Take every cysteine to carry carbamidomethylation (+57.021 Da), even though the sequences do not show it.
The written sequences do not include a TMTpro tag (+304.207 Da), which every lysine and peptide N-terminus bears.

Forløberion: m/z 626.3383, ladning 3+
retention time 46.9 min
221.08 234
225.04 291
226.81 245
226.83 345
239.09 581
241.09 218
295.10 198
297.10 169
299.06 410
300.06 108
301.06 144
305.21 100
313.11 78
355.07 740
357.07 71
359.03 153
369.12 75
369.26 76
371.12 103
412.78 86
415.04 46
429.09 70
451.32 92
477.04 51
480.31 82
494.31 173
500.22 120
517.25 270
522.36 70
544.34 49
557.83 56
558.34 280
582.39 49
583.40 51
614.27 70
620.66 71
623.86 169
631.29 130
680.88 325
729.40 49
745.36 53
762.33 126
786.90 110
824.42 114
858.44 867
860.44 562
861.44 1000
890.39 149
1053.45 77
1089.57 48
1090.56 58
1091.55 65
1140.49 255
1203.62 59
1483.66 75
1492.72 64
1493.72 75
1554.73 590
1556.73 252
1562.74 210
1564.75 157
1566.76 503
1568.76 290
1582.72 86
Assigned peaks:
517.25  y4
631.29  y5 +N
762.33  y6 +M
890.39  y7 +Q
1053.45  y8 +Y
1140.49  y9 +S
369.26  b1^2+ +K
412.78  b2^2+ +S
494.31  b3^2+ +Y
558.34  b4^2+ +Q
623.86  b5^2+ +M
680.88  b6^2+ +N
729.40  b7^2+ +P
500.22  y4-NH3
614.27  y5-NH3
620.66  precursor-NH3^3+
305.21  tag ion
Proposed peptide: KSYQMNPMNR
Reliability: firm, 99%
Chemical formula: C68[13C]14H135N19[15N]4O22S2
Error: -0.7 ppm
Explained intensity: 20%
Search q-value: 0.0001
Neutral mass: 1875.993 Da
Order not shown by the fragments: M8-R10

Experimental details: The proteins had been digested by trypsin. Source instrument: Orbitrap Fusion Lumos.